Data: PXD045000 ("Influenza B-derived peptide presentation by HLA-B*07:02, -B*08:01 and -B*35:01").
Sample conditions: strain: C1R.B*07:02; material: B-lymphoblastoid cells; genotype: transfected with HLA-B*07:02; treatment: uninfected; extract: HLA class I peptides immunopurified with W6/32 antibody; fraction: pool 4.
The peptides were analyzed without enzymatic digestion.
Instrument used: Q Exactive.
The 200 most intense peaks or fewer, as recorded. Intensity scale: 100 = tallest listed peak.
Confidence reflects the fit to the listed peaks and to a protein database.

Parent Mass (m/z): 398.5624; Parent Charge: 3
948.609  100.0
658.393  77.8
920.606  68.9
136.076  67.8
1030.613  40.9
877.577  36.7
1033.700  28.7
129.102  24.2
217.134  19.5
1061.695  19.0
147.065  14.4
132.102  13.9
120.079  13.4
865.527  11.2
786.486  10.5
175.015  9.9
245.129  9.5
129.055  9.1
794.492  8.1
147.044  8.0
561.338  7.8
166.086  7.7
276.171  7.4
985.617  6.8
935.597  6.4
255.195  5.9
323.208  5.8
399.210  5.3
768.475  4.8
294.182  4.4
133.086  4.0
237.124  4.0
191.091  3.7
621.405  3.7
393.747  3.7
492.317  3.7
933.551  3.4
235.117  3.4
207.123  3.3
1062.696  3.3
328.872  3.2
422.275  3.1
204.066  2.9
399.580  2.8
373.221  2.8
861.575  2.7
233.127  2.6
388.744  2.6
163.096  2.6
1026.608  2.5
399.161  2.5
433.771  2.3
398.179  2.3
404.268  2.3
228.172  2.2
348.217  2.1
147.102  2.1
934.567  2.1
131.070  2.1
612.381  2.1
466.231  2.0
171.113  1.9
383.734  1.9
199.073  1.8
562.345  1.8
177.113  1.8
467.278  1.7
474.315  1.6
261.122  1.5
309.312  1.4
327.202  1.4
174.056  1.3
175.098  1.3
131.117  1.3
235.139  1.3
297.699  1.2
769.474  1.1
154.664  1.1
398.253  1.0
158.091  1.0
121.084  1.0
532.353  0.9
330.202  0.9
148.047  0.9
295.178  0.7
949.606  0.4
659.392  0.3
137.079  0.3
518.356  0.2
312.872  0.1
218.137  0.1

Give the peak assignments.
166.086	y1 +F
237.124	y2 +A
561.338	y5 +PKV
658.393	y6 +P
786.486	y7 +K
393.747	y7++
933.551	y8 +F
467.278	y8++
1030.613	y9 +P
261.122	b2 +YP
233.127	a2
323.208	internal-KPP
373.221	internal-PFK
422.275	internal-PPKV
120.079	immonium F
136.076	immonium Y
137.079	immonium Y M+1
562.345	y5 M+1
659.392	y6 M+1

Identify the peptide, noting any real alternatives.
YPFKPPKVAF [very strong, 99%]

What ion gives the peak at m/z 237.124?
The m/z 237.124 peak is y2, meaning the last 2 residues (AF), charge 1+.

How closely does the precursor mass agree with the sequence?
Calculation gives m/z 398.5621, hence an error of +0.8 ppm.